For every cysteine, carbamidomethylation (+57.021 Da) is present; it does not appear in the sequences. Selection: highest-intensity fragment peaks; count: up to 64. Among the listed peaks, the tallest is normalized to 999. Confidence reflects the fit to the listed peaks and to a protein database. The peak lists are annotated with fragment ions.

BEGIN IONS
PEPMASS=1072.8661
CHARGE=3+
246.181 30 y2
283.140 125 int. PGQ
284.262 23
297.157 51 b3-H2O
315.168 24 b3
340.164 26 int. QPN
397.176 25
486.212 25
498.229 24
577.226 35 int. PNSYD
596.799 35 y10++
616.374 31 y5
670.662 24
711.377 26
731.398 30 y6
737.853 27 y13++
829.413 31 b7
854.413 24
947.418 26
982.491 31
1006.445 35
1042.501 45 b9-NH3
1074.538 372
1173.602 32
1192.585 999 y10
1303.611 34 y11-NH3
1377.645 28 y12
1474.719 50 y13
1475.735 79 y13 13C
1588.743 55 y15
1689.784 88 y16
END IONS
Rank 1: NVTLQCLTEIGGLQTGGPGQPNSYDEQLVK 0.90
Mods: only the fixed ones | Theoretical neutral mass: 3215.5769 Da | Matched intensity: 73% | Taxon: Verticillium dahliae | Measured neutral mass: 3215.576 Da

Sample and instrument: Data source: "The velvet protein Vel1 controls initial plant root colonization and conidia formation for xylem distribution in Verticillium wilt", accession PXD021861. Sample origin: Verticillium dahliae JR2. Conditions of this sample: strain: JR2; material: mycelium; medium: potato dextrose medium; time: 72 h growth; extract: GFP-Trap affinity pull-down. Proteolytic enzyme: trypsin. Mass spectrometer used: Q Exactive HF. Processing: isotope clusters collapsed and converted to charge 1; other peaks left as measured.